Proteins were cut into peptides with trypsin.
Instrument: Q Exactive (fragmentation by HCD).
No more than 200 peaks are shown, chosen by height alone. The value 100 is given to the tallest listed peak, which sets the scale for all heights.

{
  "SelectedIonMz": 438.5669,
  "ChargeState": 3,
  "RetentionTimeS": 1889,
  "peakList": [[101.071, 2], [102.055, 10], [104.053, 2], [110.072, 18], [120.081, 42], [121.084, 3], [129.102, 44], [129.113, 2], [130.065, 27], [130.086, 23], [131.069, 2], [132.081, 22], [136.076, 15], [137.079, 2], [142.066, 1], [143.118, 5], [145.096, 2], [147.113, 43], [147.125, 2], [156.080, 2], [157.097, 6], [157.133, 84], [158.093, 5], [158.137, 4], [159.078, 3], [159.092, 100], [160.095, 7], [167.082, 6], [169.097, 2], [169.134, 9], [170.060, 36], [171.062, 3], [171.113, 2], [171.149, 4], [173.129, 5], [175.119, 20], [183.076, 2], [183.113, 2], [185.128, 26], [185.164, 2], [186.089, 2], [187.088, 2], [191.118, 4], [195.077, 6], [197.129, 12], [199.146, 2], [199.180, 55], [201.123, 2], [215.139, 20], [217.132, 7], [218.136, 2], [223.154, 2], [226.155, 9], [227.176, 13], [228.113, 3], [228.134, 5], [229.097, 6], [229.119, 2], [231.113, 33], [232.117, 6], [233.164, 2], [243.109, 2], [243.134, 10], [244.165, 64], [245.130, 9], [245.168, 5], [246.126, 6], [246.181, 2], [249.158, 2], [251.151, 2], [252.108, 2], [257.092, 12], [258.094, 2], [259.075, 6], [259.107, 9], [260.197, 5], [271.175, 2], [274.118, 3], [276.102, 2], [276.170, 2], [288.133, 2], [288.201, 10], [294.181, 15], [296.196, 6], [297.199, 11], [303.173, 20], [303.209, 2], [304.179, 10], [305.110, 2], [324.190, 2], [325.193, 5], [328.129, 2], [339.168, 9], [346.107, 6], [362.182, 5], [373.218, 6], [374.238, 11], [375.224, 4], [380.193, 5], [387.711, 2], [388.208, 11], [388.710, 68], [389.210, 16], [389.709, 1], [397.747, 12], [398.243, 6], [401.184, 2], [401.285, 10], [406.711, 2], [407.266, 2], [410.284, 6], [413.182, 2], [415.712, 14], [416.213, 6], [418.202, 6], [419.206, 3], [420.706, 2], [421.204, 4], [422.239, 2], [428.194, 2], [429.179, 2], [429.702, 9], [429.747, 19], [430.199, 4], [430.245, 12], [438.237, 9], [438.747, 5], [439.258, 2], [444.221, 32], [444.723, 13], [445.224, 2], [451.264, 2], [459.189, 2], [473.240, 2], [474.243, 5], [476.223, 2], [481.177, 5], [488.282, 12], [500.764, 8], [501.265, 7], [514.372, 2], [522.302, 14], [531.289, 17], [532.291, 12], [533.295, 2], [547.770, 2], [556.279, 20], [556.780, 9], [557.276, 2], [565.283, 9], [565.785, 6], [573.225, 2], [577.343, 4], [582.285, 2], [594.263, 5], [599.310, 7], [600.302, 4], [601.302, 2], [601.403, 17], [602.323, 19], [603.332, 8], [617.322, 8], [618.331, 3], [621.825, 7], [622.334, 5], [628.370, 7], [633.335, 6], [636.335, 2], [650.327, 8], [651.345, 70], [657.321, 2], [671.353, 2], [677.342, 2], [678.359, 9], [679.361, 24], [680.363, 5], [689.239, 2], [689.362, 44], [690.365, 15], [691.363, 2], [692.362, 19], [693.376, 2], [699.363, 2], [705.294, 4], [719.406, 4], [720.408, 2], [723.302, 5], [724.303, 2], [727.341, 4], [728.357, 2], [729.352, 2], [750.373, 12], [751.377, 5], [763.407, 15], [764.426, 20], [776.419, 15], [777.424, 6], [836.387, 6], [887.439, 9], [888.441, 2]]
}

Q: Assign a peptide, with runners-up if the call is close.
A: {"ALEIHNNDLFK": "confident"}

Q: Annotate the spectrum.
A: E immonium at 102.055, H immonium at 110.072, F immonium at 120.081, F immonium M+1 at 121.084, y1-H2O+ at 129.102, y1-NH3+ at 130.086, y1+ at 147.113, a2+ at 157.133, a2+ M+1 at 158.137, b2+ at 185.128, y2-H2O+ at 276.170, y2+ at 294.181, int(EIH-H2O) at 362.182, int(EIH) at 380.193, y3+ at 407.266, y7++ at 444.221, y7++ M+1 at 444.723, y7++ M+2 at 445.224, int(HNND) at 481.177, y8++ at 500.764, y8++ M+1 at 501.265, y9-H2O++ at 556.279, y9-H2O++ M+1 at 556.780, y9-H2O++ M+2 at 557.276, y9++ at 565.283, y9++ M+1 at 565.785, y10++ at 621.825, y5+ at 636.335, b6+ at 678.359, y6+ at 750.373, y6+ M+1 at 751.377, y7+ at 887.439, y7+ M+1 at 888.441
Probably co-isolated: IIEAYLR, charge 2, m/z 439.26; its peaks: y1+ at 175.119, b2+ at 227.176, y2+ at 288.201, y3+ at 451.264, y4+ at 522.302, y5+ at 651.345, y6+ at 764.426